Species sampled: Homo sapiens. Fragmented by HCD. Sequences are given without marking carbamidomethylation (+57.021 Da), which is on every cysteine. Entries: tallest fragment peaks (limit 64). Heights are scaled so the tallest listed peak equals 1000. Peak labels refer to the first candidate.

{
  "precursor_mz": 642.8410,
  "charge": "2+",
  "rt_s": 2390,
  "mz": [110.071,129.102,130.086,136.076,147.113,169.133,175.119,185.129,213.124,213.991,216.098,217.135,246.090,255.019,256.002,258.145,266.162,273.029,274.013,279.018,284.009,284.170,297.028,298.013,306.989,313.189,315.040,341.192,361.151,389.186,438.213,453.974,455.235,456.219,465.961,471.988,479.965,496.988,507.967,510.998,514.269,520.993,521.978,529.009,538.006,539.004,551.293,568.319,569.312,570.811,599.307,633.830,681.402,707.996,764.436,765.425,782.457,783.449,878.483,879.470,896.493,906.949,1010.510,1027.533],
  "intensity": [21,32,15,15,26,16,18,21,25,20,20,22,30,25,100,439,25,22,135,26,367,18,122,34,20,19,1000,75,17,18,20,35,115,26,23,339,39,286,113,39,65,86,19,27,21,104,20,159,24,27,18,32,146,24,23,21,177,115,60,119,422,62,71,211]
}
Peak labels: imm. H = 110.071, y1-18 = 129.102, y1-17 = 130.086, y1 = 147.113, b3 = 258.145, y2-18 = 266.162, y2 = 284.170, y3 = 341.192, b4 = 389.186, y4-17 = 438.213, y4 = 455.235, y9^2 = 514.269, y5-17 = 551.293, y5 = 568.319, y10^2 = 570.811, prec-18^2 = 633.830, y6 = 681.402, y7-18 = 764.436, y7-17 = 765.425, y7 = 782.457, y8-18 = 878.483, y8-17 = 879.470, y8 = 896.493, y9-17 = 1010.510, y9 = 1027.533
Peptide call: SGLMNTLLNGHK, 0.99
Molecular formula: C54H93N17O17S
Calculated monoisotopic mass: 1283.6656 Da
Error: +1.4 ppm
Explained intensity: 40%
Cleavages seen: 10 of 11
Source protein: SWI/SNF-related matrix-associated actin-dependent regulator of chromatin subfamily E member 1-related (HMG20B, Q9P0W2)
Measured neutral mass: 1283.667 Da
Order taken from the database: S1-G2